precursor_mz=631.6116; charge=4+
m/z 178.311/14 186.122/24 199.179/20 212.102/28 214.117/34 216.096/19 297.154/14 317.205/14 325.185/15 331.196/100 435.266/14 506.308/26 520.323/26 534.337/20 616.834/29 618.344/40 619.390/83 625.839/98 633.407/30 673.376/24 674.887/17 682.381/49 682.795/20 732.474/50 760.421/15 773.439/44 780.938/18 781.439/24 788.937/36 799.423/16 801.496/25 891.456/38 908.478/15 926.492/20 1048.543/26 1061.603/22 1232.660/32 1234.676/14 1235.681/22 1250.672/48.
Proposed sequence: LLGHVVISQGGVLPNIH(ox)SELLPSK
Reliability: 0.40
Also possible: another sequence or form, 0.60
Neutral mass: 2522.417 Da
Assignments:
199.179 → a2
212.102 → internal PN
214.117 → internal GGV
216.096 → internal SQ
325.185 → internal LPN
331.196 → y3
520.323 → b5
616.834 → y11-18^2+
619.390 → b6
625.839 → y11^2+
673.376 → y12-18^2+
682.381 → y12^2+
732.474 → b7
760.421 → y14^2+
773.439 → y7
788.937 → y15^2+
801.496 → b8-18
908.478 → y8-18
926.492 → y8
1061.603 → b11
1232.660 → y11-18
1250.672 → y11

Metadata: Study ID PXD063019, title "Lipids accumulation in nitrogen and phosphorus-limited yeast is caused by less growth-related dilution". The study's record names Yarrowia lipolytica and Rhodotorula toruloides. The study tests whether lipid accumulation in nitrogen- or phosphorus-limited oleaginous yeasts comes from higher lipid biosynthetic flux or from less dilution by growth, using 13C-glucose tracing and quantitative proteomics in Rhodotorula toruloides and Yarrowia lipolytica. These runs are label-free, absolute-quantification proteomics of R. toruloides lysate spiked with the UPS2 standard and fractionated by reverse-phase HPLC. Conditions of this sample: strain: IFO0880; material: cells; method: label-free data-dependent acquisition, Orbitrap Fusion Lumos. Digested with trypsin. The peptide ions were fragmented by HCD.